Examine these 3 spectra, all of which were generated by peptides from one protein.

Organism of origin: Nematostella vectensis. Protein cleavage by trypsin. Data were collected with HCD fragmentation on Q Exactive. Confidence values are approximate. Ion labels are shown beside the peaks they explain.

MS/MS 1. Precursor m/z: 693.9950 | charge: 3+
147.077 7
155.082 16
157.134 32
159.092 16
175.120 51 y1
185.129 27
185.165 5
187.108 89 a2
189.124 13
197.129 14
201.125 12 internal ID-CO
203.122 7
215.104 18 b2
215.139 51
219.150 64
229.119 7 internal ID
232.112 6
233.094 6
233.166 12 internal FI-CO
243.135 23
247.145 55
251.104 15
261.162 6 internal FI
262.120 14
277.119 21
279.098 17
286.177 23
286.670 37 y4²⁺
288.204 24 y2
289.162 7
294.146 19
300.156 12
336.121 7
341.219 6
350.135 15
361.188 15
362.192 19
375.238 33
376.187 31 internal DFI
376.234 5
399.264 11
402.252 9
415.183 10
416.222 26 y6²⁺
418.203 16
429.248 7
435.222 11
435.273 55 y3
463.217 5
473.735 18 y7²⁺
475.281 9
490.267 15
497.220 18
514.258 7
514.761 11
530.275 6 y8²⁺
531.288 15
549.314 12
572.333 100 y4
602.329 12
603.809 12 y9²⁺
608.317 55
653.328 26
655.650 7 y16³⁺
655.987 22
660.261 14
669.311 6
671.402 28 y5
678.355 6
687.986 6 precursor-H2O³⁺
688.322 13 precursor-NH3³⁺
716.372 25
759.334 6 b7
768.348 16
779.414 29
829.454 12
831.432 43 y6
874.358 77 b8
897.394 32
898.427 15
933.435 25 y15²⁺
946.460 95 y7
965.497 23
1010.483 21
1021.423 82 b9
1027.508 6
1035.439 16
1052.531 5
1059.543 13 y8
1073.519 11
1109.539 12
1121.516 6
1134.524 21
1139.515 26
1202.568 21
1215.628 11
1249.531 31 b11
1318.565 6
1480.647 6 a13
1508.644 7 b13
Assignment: DVGSRDEDFIDC[+57.0215]VHFIR
Probability correct: 0.99

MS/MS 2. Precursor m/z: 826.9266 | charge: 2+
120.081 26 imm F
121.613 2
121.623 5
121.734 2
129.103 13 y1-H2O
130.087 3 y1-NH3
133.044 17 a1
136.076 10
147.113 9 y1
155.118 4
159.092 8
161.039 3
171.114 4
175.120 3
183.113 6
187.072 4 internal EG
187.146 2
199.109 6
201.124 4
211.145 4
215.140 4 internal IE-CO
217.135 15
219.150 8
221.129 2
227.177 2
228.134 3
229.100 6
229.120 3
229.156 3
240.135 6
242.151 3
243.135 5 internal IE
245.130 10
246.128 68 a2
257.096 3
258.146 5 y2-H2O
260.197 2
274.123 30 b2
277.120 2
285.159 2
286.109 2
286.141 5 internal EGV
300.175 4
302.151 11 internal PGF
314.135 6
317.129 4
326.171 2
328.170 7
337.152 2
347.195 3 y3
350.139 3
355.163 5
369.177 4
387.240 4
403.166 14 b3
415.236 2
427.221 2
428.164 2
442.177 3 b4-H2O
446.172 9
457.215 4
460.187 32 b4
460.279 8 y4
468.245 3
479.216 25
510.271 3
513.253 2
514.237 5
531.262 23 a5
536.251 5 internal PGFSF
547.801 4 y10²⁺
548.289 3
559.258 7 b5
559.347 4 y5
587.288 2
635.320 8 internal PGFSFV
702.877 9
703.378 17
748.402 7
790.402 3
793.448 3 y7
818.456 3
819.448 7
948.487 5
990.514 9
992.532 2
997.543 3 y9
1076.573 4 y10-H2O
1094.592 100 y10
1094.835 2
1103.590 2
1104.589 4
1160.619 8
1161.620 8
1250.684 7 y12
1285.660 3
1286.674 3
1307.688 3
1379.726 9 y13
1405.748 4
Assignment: C[+57.0215]IEGVPGFSFVLAEK
Probability correct: 0.99

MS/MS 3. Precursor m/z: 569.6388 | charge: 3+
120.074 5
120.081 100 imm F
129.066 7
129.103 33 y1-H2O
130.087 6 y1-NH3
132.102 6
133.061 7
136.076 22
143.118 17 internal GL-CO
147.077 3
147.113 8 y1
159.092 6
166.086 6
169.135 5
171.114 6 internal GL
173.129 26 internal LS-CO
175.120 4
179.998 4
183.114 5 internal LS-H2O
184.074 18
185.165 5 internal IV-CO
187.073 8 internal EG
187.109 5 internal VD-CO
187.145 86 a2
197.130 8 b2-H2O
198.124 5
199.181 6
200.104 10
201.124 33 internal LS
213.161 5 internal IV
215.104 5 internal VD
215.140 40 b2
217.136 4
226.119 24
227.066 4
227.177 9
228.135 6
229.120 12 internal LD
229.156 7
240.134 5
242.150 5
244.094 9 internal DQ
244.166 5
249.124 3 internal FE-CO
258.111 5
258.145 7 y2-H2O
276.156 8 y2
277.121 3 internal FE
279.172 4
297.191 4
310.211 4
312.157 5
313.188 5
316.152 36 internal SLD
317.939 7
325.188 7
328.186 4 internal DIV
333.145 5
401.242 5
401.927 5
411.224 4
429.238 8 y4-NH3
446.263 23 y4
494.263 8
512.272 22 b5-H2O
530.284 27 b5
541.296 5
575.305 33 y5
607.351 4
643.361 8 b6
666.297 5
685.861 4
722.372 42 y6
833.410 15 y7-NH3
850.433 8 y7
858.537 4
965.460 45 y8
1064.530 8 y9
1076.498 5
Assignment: TLSLDIVDQFEGLEK
Probability correct: 0.99

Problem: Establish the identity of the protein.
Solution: Alanine--glyoxylate aminotransferase (NEMVEDRAFT_v1g170730, A7SHM7).

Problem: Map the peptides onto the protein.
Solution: DVGSRDEDFIDCVHFIR (73-89), CIEGVPGFSFVLAEK (244-258), TLSLDIVDQFEGLEK (270-284).

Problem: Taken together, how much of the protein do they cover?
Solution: Of 423 residues, they cover 47 (11%).